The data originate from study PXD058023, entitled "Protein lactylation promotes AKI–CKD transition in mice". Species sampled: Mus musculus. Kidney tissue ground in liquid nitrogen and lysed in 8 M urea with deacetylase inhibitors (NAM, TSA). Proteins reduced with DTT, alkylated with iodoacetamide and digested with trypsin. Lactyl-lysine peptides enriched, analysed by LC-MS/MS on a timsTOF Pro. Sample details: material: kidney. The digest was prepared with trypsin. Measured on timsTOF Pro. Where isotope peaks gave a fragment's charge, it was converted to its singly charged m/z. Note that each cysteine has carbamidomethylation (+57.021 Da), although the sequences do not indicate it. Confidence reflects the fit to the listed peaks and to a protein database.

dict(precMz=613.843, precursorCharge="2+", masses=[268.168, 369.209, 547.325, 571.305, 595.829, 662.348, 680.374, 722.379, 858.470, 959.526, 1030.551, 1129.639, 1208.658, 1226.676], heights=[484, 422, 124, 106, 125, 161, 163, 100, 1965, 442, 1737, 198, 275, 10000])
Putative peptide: PVATPVDWK(hib)K (0.85)
Modified residues: hydroxyisobutyrylation on K9; Theoretical neutral mass: 1225.6707 Da; Cleavages seen: 6 of 9; Precursor neutral mass: 1225.671 Da
Marked peaks: 268.168 -> b3; 369.209 -> b4; 547.325 -> y3; 662.348 -> y4; 680.374 -> b7; 858.470 -> y6; 959.526 -> y7; 1030.551 -> y8; 1129.639 -> y9; 1226.676 -> parent